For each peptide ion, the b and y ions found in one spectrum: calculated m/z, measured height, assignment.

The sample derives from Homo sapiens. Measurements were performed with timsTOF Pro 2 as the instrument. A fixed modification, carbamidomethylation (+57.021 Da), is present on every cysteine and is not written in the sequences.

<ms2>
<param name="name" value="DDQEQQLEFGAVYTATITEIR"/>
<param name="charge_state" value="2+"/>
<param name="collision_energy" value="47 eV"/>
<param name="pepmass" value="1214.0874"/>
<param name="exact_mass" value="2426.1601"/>
<mz_values>288.203 359.120 417.246 488.162 518.293 616.221 631.377 732.425 744.279 803.462 857.364 904.510 986.406 1067.573 1133.475 1166.642 1294.700</mz_values>
<intensity_values>48 44 85 77 100 81 19 21 48 58 46 48 75 27 62 42 19</intensity_values>
<annotation>"y(2)" "b(3)" "y(3)" "b(4)" "y(4)" "b(5)" "y(5)" "y(6)" "b(6)" "y(7)" "b(7)" "y(8)" "b(8)" "y(9)" "b(9)" "y(10)" "y(12)"</annotation>
</ms2>

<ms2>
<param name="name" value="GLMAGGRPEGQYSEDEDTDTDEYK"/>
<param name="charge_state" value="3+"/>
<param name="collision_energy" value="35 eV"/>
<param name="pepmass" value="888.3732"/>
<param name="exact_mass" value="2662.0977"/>
<mz_values>302.153 310.176 373.190 430.212 527.759 554.246 609.290 652.806 655.293 717.328 723.773 770.320 774.841 805.305 839.362 869.334 871.368 896.876 897.845 986.395 1010.893 1055.437 1117.454 1145.965 1181.483 1217.573 1230.464 1247.003</mz_values>
<intensity_values>68 54 57 58 76 67 61 37 29 83 100 16 70 72 61 64 51 33 89 14 51 20 54 80 46 29 13 34</intensity_values>
<annotation>"b(3)" "y(2)" "b(4)" "b(5)" "b(11)++" "y(4)" "b(12)++" "b(13)++" "y(5)" "b(14)++" "y(12)++" "y(6)" "b(15)++" "y(13)++" "b(16)++" "y(14)++" "y(7)" "b(17)++" "y(15)++" "y(8)" "y(17)++" "b(20)++" "y(19)++" "y(20)++" "y(21)++" "b(12)" "y(10)" "y(22)++"</annotation>
</ms2>

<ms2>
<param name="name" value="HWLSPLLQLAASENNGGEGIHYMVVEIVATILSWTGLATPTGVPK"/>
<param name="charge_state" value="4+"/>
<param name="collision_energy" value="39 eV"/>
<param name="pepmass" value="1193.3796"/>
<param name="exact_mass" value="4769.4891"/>
<mz_values>244.166 324.146 343.234 501.303 598.356 614.340 699.404 770.441 883.525 894.955 940.546 1041.594 1227.673</mz_values>
<intensity_values>56 34 24 18 38 61 100 35 17 21 35 20 9</intensity_values>
<annotation>"y(2)" "b(2)" "y(3)" "y(5)" "y(6)" "y(12)++" "y(7)" "y(8)" "y(9)" "b(17)++" "y(10)" "y(11)" "y(12)"</annotation>
</ms2>

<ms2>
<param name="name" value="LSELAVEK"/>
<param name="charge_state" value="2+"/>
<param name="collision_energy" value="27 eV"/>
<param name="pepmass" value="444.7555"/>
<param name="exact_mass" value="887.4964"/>
<mz_values>276.155 330.166 443.250 446.261 514.287 559.345 688.388 742.398</mz_values>
<intensity_values>14 24 15 71 15 46 100 8</intensity_values>
<annotation>"y(2)" "b(3)" "b(4)" "y(4)" "b(5)" "y(5)" "y(6)" "b(7)"</annotation>
</ms2>

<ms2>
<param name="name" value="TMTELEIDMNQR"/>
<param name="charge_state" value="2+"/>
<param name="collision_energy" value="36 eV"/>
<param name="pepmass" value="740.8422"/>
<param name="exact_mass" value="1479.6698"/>
<mz_values>233.095 303.178 334.143 417.220 463.186 548.261 576.270 663.288 705.312 776.372 818.396 905.415 933.423 1018.499 1147.541 1248.589</mz_values>
<intensity_values>21 28 35 57 25 82 38 100 34 100 14 84 16 49 12 35</intensity_values>
<annotation>"b(2)" "y(2)" "b(3)" "y(3)" "b(4)" "y(4)" "b(5)" "y(5)" "b(6)" "y(6)" "b(7)" "y(7)" "b(8)" "y(8)" "y(9)" "y(10)"</annotation>
</ms2>

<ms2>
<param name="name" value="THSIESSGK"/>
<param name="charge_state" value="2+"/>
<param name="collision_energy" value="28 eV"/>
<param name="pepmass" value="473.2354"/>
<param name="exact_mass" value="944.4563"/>
<mz_values>204.134 239.114 291.166 326.146 378.198 439.230 507.241 568.273 620.325 655.305 707.357 742.337 799.358 844.416</mz_values>
<intensity_values>29 52 10 50 38 28 8 32 29 18 100 32 37 8</intensity_values>
<annotation>"y(2)" "b(2)" "y(3)" "b(3)" "y(4)" "b(4)" "y(5)" "b(5)" "y(6)" "b(6)" "y(7)" "b(7)" "b(8)" "y(8)"</annotation>
</ms2>

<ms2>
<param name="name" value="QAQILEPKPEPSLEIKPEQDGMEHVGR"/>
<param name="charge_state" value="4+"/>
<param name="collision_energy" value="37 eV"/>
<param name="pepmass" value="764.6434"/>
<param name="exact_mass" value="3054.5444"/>
<mz_values>328.162 331.209 441.246 468.268 514.733 554.330 597.310 627.780 659.854 683.372 691.828 748.370 780.425 785.372 812.891 869.433 900.399 912.949 961.475 1074.523 1136.097 1157.500 1187.097 1254.553</mz_values>
<intensity_values>100 61 44 30 54 85 12 91 58 66 59 66 27 50 29 70 29 40 67 55 61 12 29 15</intensity_values>
<annotation>"b(3)" "y(3)" "b(4)" "y(4)" "y(9)++" "b(5)" "y(5)" "y(11)++" "b(12)++" "b(6)" "y(12)++" "y(13)++" "b(7)" "y(7)" "y(14)++" "y(15)++" "y(8)" "y(16)++" "y(17)++" "y(19)++" "b(20)++" "y(10)" "y(21)++" "y(11)"</annotation>
</ms2>

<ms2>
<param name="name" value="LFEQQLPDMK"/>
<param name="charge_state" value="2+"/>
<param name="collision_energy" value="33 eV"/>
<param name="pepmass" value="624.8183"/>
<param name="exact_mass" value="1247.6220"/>
<mz_values>261.160 278.153 390.202 490.233 518.261 603.317 646.320 731.376 759.404 859.434 988.477 1135.545</mz_values>
<intensity_values>70 62 86 83 16 49 56 65 100 17 44 17</intensity_values>
<annotation>"b(2)" "y(2)" "b(3)" "y(4)" "b(4)" "y(5)" "b(5)" "y(6)" "b(6)" "y(7)" "y(8)" "y(9)"</annotation>
</ms2>

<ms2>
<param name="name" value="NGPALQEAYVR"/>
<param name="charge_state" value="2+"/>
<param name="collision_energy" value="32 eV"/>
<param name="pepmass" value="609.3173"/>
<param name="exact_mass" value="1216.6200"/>
<mz_values>269.124 274.187 340.162 437.251 453.246 508.288 581.304 637.330 710.347 765.389 781.384 878.473 949.510 1046.563 1103.584</mz_values>
<intensity_values>17 8 20 14 12 37 16 70 10 100 9 59 25 18 2</intensity_values>
<annotation>"b(3)" "y(2)" "b(4)" "y(3)" "b(5)" "y(4)" "b(6)" "y(5)" "b(7)" "y(6)" "b(8)" "y(7)" "y(8)" "y(9)" "y(10)"</annotation>
</ms2>

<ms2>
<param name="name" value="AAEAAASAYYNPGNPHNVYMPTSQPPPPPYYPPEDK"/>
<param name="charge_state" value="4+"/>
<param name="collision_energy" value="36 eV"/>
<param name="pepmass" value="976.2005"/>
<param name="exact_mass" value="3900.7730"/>
<mz_values>272.124 414.198 456.211 485.235 572.267 585.288 601.790 643.305 698.843 905.438 970.959 1046.963 1202.573</mz_values>
<intensity_values>57 93 36 75 20 64 77 48 100 90 39 100 34</intensity_values>
<annotation>"b(3)" "b(5)" "y(7)++" "b(6)" "b(7)" "y(5)" "y(10)++" "b(8)" "y(12)++" "y(16)++" "y(17)++" "b(20)++" "y(10)"</annotation>
</ms2>